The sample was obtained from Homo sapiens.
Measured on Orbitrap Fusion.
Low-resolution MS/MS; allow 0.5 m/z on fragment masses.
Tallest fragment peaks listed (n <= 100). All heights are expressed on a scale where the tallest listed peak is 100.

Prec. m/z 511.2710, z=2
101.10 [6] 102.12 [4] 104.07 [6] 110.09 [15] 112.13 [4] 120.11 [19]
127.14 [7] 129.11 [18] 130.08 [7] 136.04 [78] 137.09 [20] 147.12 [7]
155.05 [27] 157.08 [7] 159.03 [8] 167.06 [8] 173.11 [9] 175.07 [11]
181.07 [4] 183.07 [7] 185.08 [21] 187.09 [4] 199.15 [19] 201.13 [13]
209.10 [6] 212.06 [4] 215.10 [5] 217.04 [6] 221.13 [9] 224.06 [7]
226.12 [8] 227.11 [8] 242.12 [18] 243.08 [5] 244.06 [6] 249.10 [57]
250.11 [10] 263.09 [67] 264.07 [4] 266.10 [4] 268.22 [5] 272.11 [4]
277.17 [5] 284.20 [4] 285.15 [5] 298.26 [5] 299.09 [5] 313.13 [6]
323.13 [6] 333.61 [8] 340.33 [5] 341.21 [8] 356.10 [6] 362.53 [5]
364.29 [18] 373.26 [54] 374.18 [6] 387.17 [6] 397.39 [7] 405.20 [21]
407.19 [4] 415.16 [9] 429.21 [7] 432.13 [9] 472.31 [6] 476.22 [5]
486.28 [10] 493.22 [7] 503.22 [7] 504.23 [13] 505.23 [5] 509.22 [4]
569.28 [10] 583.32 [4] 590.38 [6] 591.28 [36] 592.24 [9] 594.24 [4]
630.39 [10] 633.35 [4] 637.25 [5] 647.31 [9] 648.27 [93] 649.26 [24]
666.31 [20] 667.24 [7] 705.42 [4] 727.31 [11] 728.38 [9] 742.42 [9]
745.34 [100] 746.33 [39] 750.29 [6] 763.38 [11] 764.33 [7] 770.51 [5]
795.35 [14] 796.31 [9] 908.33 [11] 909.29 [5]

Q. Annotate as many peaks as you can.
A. y7 at 745.34, y6 at 648.27, Imm-Y at 136.04, a2 at 249.10, y7^2 at 373.26, y7 iso1 at 746.33, y5 at 591.28, y6 iso1 at 649.26, y1 at 185.08, y3 at 405.20, y2 at 242.12, y4 at 504.23, y7-18 at 727.31, y8 at 908.33, y4-18 at 486.28, y5 iso1 at 592.24, y1-18 at 167.06, y2-18 at 224.06, y3-18 at 387.17, b3 at 374.18, b3-18 at 356.10, b2 at 277.17, y8 iso1 at 909.29, y4 iso1 at 505.23

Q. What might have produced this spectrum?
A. LYPGSVYGR[+10.0083] (99%)

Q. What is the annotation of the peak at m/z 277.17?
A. m/z 277.17 = b2; the first 2 residues (LY), charge 1+.